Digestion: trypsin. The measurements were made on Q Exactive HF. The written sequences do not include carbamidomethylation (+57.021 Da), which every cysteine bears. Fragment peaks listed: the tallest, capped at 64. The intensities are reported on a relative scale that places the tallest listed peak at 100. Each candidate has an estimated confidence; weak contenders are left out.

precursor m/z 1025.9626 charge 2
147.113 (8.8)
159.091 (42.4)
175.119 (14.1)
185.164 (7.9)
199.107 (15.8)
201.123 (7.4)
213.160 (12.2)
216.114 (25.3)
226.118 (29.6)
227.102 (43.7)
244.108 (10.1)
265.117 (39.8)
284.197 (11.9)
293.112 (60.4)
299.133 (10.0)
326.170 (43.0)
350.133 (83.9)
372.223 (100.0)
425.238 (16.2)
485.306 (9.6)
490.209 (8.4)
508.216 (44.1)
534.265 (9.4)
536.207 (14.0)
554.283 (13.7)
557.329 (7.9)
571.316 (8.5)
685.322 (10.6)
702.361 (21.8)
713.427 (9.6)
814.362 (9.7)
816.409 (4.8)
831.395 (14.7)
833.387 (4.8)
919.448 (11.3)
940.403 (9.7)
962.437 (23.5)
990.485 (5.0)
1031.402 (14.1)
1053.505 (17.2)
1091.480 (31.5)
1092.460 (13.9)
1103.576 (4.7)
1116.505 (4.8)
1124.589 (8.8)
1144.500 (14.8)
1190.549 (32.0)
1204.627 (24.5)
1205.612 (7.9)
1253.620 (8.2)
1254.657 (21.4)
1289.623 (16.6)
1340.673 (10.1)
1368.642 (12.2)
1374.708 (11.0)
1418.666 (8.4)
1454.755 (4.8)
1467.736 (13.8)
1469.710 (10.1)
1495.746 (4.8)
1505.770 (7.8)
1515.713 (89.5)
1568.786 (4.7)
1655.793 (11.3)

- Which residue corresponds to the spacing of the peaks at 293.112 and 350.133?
  A gap of 57.021 fits glycine (G), residue mass 57.021.

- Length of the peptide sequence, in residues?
  Its length is 17 residues.

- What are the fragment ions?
  147.113 [y1 +K] | 372.223 [y3 +PQ] | 485.306 [y4 +I] | 702.361 [y6 +GC] | 831.395 [y7 +E] | 962.437 [y8 +M] | 1091.480 [y9 +E] | 1190.549 [y10 +V] | 1289.623 [y11 +V] | 1418.666 [y12 +E] | 1515.713 [y13 +P] | 293.112 [b2 +YE] | 350.133 [b3 +G] | 536.207 [b4 +W] | 685.322 [y6-NH3] | 265.117 [a2] | 508.216 [a4] | 199.107 [int PE-CO] | 216.114 [int GW-CO] | 226.118 [int PQ] | 227.102 [int PE] | 244.108 [int GW] | 326.170 [int PEV] | 425.238 [int PEVV] | 554.283 [int PEVVE] | 159.091 [imm. W]

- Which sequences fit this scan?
  YEGWPEVVEMEGCIPQK
Probability: 99%

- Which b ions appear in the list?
  b2, b3 and b4.

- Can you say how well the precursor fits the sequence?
  By calculation the m/z is 1025.9661, which means an error of -3.4 ppm.

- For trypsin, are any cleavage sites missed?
  Count: 0.

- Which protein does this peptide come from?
  Protein FAM3C (FAM3C, Q92520), residues 209 to 225.